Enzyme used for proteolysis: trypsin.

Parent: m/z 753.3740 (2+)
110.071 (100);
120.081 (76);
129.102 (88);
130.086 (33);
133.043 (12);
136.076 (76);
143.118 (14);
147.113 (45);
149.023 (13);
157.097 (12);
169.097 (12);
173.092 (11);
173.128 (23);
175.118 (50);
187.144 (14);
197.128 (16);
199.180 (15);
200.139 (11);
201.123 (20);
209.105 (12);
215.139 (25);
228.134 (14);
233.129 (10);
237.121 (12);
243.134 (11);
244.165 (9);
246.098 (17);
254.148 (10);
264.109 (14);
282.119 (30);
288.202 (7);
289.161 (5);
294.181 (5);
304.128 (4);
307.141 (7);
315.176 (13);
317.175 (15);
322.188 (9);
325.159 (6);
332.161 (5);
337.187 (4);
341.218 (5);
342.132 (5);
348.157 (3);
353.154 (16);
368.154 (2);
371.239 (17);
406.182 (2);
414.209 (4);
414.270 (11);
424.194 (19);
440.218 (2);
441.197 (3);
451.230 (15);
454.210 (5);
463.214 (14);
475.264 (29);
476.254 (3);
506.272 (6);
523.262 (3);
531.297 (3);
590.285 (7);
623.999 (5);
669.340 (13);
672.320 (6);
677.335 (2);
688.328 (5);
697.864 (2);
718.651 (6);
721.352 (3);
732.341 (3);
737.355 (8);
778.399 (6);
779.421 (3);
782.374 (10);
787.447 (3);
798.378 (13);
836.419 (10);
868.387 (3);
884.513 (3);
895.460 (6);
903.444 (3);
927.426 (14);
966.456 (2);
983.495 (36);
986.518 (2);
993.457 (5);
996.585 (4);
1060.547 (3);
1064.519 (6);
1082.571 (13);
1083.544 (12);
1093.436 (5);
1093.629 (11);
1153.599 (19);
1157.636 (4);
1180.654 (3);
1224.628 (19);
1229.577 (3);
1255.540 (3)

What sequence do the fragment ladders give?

Since the precursor at m/z 753.3740 has charge 2+, its neutral mass is 1504.733 Da.

The y series is read from the C-terminus and starts from water plus a proton (19.018):
y1 175.118: +156.100 = R
y2 289.161: +114.043 = N
y4 475.264: +186.103 = a gap (could be S + V, in either order)
y5 590.285: +115.021 = D
y6 737.355: +147.070 = F
y7 836.419: +99.064 = V
y8 983.495: +147.076 = F
y9 1082.571: +99.076 = V
y10 1153.599: +71.028 = A
y11 1224.628: +71.029 = A
Difference between MH+ and the last y ion: 281.11 = residues not identified by this step

The b-ion series, read from the N-terminus, with a start of 1.007 (one proton):
b? 282.119: +281.112 = residues not identified by this step
b? 353.154: +71.035 = A
b? 424.194: +71.040 = A
b? 523.262: +99.068 = V

These singly charged ions give only part of the sequence: [gap 281.112]AAVFVFD[gap 186.103]NR.

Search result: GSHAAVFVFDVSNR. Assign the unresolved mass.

- GSH: calculated 281.112, observed 281.112
- VS: calculated 186.100, observed 186.103
Total: 1504.742 Da calculated, 1504.733 Da from the precursor.

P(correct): 90%
Fragment matches: 110.071 = imm. H, 120.081 = imm. F, 175.118 = y1, 264.109 = b3-H2O, 282.119 = b3, 289.161 = y2, 325.159 = a4, 353.154 = b4, 406.182 = b5-H2O, 424.194 = b5, 475.264 = y4, 523.262 = b6, 590.285 = y5, 737.355 = y6, 836.419 = y7, 966.456 = y8-NH3, 983.495 = y8, 1082.571 = y9, 1153.599 = y10, 1224.628 = y11